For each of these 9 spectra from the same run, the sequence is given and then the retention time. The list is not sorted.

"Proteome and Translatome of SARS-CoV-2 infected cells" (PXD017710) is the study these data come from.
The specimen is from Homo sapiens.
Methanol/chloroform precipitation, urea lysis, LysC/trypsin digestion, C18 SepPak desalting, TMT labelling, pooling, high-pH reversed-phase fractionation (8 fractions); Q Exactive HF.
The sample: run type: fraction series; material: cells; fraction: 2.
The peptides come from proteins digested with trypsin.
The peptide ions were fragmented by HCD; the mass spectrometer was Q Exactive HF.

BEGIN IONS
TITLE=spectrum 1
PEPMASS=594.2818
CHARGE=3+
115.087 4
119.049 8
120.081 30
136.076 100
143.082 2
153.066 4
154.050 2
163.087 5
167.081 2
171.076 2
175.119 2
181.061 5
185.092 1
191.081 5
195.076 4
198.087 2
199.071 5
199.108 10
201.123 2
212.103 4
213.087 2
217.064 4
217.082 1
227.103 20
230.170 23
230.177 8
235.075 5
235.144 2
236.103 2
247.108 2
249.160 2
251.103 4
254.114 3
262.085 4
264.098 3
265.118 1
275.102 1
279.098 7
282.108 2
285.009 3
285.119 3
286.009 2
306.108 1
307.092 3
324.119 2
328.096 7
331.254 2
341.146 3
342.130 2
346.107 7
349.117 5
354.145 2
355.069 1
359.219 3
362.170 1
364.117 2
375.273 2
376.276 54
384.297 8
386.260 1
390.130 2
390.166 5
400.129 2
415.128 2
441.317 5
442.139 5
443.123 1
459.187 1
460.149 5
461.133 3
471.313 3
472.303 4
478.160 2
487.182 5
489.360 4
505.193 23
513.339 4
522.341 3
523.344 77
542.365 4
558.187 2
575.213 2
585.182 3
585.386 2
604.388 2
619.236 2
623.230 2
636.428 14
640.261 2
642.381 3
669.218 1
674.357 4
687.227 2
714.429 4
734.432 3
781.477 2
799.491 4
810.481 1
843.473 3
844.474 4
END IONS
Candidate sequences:
#1 [+42.0106]-SSM[+15.9949]NPEYDYLFK[+229.1629] | very high
Assignments:
120.081 immonium F
136.076 immonium Y
199.071 b2-18
199.108 int. PE-28
212.103 int. NP
217.064 int. SM[+15.9949]-18
217.082 b2
227.103 int. PE
230.170 cleaved tag
235.075 int. SM[+15.9949]
251.103 int. YD-28
262.085 int. M[+15.9949]N
279.098 int. YD
341.146 int. NPE
346.107 b3-18
349.117 int. SM[+15.9949]N
364.117 b3
376.276 y1
390.166 int. PEY
460.149 b4-18
461.133 b4-17
478.160 b4
505.193 int. PEYD
523.344 y2
558.187 b5-17
575.213 b5
636.428 y3
640.261 b6-64
687.227 b6-17
781.477 y4-18
799.491 y4
Recorded at 104.2 min

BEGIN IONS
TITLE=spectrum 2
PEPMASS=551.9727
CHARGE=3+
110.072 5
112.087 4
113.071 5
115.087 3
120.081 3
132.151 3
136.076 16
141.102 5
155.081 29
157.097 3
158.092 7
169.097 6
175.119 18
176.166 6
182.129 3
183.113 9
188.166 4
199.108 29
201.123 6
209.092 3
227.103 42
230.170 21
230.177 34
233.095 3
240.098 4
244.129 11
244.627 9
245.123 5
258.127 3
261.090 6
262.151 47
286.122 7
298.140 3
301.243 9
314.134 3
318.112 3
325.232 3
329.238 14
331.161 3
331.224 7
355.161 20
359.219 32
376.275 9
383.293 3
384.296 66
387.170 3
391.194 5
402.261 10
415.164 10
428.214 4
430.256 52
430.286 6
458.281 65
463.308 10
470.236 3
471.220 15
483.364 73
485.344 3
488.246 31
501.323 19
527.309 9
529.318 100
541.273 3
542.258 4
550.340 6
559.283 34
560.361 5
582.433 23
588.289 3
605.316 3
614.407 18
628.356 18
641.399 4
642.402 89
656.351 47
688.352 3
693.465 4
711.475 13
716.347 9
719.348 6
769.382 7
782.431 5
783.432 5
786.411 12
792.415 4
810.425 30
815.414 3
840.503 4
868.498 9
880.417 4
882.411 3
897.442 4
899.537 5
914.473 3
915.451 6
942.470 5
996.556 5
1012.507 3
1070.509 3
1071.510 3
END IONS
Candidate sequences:
#1 [+229.1629]-VEALPEQVAPESR | very high
Assignments:
112.087 immonium R-17
158.092 y1-17
175.119 y1
230.170 cleaved tag
244.627 y4^2+
245.123 y2-17
262.151 y2
298.140 int. APE
301.243 a1
314.134 int. PES
329.238 b1
355.161 int. PEQ
391.194 y3
428.214 int. EQVA
430.286 a2
458.281 b2
470.236 y4-18
471.220 y4-17
488.246 y4
501.323 a3
529.318 b3
541.273 y5-18
542.258 y5-17
559.283 y5
614.407 a4
642.402 b4
769.382 y7-17
786.411 y7
840.503 a6
868.498 b6
897.442 y8-18
915.451 y8
996.556 b7
1012.507 y9
Recorded at 61.2 min

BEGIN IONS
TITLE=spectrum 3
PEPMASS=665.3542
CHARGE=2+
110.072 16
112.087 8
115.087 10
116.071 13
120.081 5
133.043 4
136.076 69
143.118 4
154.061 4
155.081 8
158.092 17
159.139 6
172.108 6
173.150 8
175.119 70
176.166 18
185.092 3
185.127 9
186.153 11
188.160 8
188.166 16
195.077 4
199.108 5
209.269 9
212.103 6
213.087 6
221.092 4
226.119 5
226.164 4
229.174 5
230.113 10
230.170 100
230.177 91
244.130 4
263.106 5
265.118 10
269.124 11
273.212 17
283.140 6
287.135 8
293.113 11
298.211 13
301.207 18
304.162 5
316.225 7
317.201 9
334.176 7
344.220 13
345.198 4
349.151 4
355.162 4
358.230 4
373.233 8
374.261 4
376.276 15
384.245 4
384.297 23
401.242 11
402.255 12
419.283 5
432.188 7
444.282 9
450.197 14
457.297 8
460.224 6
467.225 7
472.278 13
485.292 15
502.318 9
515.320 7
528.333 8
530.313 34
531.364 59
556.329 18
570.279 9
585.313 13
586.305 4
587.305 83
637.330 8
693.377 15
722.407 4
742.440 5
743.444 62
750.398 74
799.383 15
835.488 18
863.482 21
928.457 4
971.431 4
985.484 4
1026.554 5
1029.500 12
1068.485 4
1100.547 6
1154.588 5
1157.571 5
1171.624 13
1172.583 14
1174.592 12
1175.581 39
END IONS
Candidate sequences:
#1 [+229.1629]-ATQYGIYER | very high
Assignments:
112.087 immonium R-17
136.076 immonium Y
158.092 y1-17
175.119 y1
230.170 cleaved tag
273.212 a1
287.135 y2-17
301.207 b1
304.162 y2
334.176 int. YGI
349.151 int. QYG
374.261 a2
384.245 b2-18
402.255 b2
450.197 y3-17
467.225 y3
502.318 a3
530.313 b3
637.330 y5
693.377 b4
722.407 a5
750.398 b5
835.488 a6
863.482 b6
928.457 y7
1026.554 b7
1029.500 y8
Recorded at 35.7 min

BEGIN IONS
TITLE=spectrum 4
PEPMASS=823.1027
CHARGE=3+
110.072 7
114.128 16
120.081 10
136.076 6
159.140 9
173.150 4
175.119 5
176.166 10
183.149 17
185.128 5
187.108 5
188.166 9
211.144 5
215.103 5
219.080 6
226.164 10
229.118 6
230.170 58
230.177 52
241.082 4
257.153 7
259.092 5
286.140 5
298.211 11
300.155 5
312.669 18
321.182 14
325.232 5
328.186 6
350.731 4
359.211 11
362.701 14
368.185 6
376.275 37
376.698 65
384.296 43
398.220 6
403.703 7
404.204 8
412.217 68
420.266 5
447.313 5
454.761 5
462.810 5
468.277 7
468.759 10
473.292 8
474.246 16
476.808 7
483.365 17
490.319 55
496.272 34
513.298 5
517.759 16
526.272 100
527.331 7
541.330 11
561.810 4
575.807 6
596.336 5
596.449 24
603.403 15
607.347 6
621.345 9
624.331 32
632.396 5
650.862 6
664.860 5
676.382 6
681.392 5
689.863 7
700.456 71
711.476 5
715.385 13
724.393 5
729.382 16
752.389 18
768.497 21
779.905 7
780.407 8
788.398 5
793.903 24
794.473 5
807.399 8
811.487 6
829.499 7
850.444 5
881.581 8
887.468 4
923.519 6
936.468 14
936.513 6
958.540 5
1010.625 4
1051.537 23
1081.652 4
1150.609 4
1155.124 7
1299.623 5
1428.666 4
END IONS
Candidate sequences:
#1 [+229.1629]-EHQQALDVLDMEEPINK[+229.1629] | very high
Assignments:
110.072 immonium H
183.149 int. PI-28
185.128 int. AL
187.108 int. DV-28
211.144 int. PI
215.103 int. DV
229.118 int. LD
230.170 cleaved tag
241.082 int. EE-18
259.092 int. EE
300.155 int. ALD
312.669 b3^2+
328.186 int. LDV
350.731 y4^2+
359.211 b1
368.185 b4-17^2+
376.275 y1
376.698 b4^2+
403.703 b5-17^2+
412.217 b5^2+
468.277 a2
468.759 b6^2+
473.292 y2-17
490.319 y2
496.272 b2
517.759 b7-17^2+
526.272 b7^2+
575.807 b8^2+
596.336 a3
603.403 y3
624.331 b3
689.863 b10^2+
700.456 y4
724.393 a4
752.389 b4
811.487 y5-18
829.499 y5
936.513 b6
958.540 y6
1051.537 b7
1150.609 b8
Recorded at 90.2 min

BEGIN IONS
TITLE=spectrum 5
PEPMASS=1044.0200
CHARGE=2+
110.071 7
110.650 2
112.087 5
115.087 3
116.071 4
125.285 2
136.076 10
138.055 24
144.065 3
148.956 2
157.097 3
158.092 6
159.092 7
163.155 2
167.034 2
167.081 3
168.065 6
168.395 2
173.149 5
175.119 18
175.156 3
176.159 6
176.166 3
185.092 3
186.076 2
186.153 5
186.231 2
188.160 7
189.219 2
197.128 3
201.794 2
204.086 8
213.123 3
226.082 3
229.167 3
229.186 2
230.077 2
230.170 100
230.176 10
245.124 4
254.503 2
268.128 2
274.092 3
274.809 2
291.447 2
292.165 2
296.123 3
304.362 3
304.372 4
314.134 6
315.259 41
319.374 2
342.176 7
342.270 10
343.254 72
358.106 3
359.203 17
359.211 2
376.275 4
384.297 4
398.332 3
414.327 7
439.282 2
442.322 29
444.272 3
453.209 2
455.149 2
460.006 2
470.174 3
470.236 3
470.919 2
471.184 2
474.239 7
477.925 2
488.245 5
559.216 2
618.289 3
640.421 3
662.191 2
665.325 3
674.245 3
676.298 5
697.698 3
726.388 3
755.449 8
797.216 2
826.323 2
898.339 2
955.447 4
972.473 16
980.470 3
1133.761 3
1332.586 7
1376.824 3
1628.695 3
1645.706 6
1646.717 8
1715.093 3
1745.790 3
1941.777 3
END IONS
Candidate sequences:
#1 [+229.1629]-IVPTDMNDQNLEEPSR | very high
Assignments:
112.087 immonium R-17
158.092 y1-17
175.119 y1
230.170 cleaved tag
245.124 y2-17
296.123 int. PTD-18
314.134 int. PTD
315.259 a1
342.176 y3-17
343.254 b1
359.203 y3
414.327 a2
442.322 b2
470.236 y4-18
488.245 y4
559.216 int. PTDMN
640.421 b4
674.245 int. PTDMND
755.449 b5
955.447 y8-17
972.473 y8
1332.586 y11
1628.695 y14-17
1645.706 y14
1646.717 y14 iso1
Recorded at 71.6 min

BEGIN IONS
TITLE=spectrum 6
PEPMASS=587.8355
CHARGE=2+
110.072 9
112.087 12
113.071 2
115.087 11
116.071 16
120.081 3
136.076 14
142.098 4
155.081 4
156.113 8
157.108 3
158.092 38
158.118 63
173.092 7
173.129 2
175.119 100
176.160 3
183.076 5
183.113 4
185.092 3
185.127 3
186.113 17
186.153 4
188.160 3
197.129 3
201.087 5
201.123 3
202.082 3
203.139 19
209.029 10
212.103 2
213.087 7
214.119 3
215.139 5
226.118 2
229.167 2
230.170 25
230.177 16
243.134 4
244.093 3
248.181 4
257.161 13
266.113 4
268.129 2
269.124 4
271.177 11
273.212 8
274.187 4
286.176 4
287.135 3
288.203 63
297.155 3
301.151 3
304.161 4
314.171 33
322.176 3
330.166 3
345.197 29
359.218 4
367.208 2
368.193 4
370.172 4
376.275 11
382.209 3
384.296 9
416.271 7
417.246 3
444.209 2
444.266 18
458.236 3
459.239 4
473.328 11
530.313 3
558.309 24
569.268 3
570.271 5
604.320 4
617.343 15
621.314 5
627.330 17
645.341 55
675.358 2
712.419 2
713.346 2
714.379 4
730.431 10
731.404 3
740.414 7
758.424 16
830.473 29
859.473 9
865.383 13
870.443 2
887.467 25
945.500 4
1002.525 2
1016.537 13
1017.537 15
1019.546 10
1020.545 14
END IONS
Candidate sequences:
#1 [+229.1629]-DVNSIELR | very high
Assignments:
112.087 immonium R-17
157.108 y1-18
158.092 y1-17
173.129 int. SI-28
175.119 y1
183.113 int. SI-18
201.123 int. SI
202.082 int. NS
214.119 int. VN
215.139 int. IE-28
230.170 cleaved tag
243.134 int. IE
271.177 y2-17
288.203 y2
301.151 int. VNS
330.166 int. SIE
345.197 b1
416.271 a2
417.246 y3
444.209 int. NSIE
444.266 b2
530.313 a3
558.309 b3
617.343 a4
627.330 b4-18
645.341 b4
714.379 y6-17
730.431 a5
731.404 y6
740.414 b5-18
758.424 b5
830.473 y7
859.473 a6
870.443 b6-17
887.467 b6
Recorded at 48.2 min

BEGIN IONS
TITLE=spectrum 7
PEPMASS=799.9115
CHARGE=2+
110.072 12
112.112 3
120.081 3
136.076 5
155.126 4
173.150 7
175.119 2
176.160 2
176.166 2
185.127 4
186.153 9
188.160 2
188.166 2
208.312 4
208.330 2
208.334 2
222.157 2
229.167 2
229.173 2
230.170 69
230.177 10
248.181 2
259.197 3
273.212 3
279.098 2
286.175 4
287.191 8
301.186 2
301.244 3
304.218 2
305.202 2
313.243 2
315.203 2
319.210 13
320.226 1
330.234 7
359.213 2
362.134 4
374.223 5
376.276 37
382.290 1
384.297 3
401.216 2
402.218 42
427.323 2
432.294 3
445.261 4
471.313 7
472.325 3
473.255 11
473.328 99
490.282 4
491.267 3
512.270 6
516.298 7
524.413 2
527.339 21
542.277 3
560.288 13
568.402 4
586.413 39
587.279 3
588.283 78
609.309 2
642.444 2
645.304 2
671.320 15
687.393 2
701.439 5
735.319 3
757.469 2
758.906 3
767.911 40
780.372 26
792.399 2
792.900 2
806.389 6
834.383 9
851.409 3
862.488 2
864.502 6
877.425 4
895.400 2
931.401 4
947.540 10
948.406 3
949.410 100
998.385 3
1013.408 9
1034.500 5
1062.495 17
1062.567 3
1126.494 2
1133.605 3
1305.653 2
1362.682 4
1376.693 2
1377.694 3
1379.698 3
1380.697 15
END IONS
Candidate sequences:
#1 [+229.1629]-GDADM[+15.9949]YDLPK[+229.1629] | very high
Assignments:
136.076 immonium Y
230.170 cleaved tag
259.197 a1
287.191 b1
374.223 a2
376.276 y1
402.218 b2
445.261 a3
473.255 b3
473.328 y2
560.288 a4
568.402 y3-18
586.413 y3
588.283 b4
671.320 b5-64
701.439 y4
735.319 b5
767.911 p-64^2+
834.383 b6-64
864.502 y5
947.540 y6-64
949.410 b7-64
1013.408 b7
1062.495 b8-64
1062.567 y7-64
1126.494 b8
1133.605 y8-64
Recorded at 55.5 min

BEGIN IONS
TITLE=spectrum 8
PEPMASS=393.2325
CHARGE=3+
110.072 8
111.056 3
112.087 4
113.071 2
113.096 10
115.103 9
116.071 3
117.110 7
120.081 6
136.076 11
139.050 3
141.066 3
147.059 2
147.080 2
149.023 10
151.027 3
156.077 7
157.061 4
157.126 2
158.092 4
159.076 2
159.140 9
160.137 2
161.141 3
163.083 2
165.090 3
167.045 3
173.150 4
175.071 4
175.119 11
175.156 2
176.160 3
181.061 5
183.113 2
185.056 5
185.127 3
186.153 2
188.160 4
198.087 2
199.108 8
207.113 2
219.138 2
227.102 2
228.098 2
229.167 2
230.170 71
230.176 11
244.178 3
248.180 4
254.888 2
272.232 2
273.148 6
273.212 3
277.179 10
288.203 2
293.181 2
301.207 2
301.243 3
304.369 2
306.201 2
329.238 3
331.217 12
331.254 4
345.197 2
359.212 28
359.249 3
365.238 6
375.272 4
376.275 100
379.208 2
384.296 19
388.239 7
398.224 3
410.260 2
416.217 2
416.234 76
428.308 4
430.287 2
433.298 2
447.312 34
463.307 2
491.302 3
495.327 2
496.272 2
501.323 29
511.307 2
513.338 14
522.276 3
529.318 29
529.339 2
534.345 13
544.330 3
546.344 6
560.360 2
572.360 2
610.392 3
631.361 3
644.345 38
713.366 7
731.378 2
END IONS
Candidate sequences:
#1 [+229.1629]-EGLDSAK[+229.1629] | very high
Assignments:
141.066 int. SA-18
159.076 int. SA
230.170 cleaved tag
331.217 a1
359.212 b1
359.249 y1-17
376.275 y1
388.239 a2
398.224 b2-18
416.234 b2
430.287 y2-17
447.312 y2
501.323 a3
511.307 b3-18
529.318 b3
534.345 y3
631.361 y4-18
644.345 b4
713.366 b5-18
731.378 b5
Recorded at 26.9 min

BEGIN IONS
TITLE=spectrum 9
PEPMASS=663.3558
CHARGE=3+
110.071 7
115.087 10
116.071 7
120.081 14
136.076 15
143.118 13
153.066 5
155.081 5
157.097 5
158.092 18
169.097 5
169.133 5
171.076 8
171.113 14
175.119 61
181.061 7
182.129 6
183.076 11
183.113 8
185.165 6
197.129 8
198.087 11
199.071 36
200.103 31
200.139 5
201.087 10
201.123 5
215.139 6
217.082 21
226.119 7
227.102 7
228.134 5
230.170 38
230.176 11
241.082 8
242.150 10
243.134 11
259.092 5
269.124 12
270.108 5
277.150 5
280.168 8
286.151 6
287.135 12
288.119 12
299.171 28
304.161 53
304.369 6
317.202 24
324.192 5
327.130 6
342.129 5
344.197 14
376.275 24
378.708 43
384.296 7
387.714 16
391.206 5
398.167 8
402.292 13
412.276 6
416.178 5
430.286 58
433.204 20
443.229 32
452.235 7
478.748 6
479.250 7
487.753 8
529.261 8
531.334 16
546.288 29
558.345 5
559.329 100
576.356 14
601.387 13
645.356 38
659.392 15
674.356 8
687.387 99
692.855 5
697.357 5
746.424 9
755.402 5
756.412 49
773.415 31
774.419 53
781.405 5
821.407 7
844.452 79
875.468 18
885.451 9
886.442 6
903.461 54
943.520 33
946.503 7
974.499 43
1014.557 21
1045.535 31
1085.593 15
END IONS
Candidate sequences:
#1 [+229.1629]-SLEQSEAAVAQVLEER | very high
Assignments:
143.118 int. AV-28
158.092 y1-17
171.113 int. AV
175.119 y1
183.076 int. EA-18
199.071 int. SE-18
200.103 int. AQ
200.139 int. QV-28
201.087 int. EA
215.139 int. LE-28
217.082 int. SE
228.134 int. QV
230.170 cleaved tag
241.082 int. EE-18
242.150 int. AAV
243.134 int. LE
259.092 int. EE
270.108 int. SEA-18
286.151 y2-18
287.135 y2-17
288.119 int. SEA
299.171 int. VAQ
304.161 y2
317.202 b1
402.292 a2
412.276 b2-18
416.178 y3-17
430.286 b2
433.204 y3
529.261 y4-17
531.334 a3
546.288 y4
559.329 b3
645.356 y5
659.392 a4
687.387 b4
746.424 a5
755.402 y6-18
756.412 b5-18
773.415 y6
774.419 b5
844.452 y7
875.468 a6
885.451 b6-18
886.442 b6-17
903.461 b6
943.520 y8
946.503 a7
974.499 b7
1014.557 y9
1045.535 b8
1085.593 y10
Recorded at 113.7 min